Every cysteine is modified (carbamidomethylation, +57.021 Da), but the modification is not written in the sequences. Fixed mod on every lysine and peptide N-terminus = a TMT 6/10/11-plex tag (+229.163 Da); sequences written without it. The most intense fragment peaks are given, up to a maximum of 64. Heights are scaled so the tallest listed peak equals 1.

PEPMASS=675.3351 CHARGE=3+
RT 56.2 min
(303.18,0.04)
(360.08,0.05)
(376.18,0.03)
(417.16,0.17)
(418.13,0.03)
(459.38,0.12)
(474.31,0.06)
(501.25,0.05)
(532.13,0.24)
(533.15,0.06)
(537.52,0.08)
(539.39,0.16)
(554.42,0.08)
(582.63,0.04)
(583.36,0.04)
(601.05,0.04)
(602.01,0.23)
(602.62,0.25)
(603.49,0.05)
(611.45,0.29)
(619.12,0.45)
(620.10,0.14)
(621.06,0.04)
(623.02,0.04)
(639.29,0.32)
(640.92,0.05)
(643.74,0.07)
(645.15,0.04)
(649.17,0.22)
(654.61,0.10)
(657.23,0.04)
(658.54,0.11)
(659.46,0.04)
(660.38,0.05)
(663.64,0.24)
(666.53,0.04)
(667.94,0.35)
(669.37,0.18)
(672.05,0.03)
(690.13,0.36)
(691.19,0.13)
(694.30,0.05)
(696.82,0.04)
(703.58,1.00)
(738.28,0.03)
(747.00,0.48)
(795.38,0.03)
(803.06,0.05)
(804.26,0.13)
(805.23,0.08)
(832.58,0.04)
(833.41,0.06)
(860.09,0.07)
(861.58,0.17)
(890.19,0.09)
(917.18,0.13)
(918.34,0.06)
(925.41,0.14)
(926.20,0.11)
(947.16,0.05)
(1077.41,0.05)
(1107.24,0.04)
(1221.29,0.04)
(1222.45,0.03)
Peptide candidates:
1) ASLSTDICSGLASDGGGAR (prob. 99%)
Chemical formula: C78[13C]4H139N24[15N]O32S; Calculated monoisotopic mass: 2022.9843 Da; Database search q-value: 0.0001; Organism: Mus musculus; Order not shown by the fragments: A1-L3, S4-I7
Peak annotations: 303.18: y3, 417.16: y5, 418.13: y5 isotope, 474.31: y11(2+), 501.25: b3, 532.13: y6, 533.15: y6 isotope, 554.42: y12(2+), 582.63: b9(2+), 611.45: b10(2+), 619.12: y7, 620.10: y7 isotope, 667.94: b11(2+), 669.37: parent-H2O(3+), 690.13: y8, 691.19: y8 isotope, 694.30: b12-H2O(2+), 703.58: b12(2+), 747.00: b13(2+), 795.38: b14-H2O(2+), 804.26: b6 or b14(2+), 861.58: b16(2+), 890.19: b17(2+), 925.41: b18(2+), 947.16: y11, 1077.41: b8, 1107.24: y12

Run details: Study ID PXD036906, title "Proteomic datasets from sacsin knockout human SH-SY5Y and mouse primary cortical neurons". Taxon: Mus musculus. Proteolysis was carried out with trypsin. Acquired with CID fragmentation. Expect fragment mass errors of up to 0.5 m/z.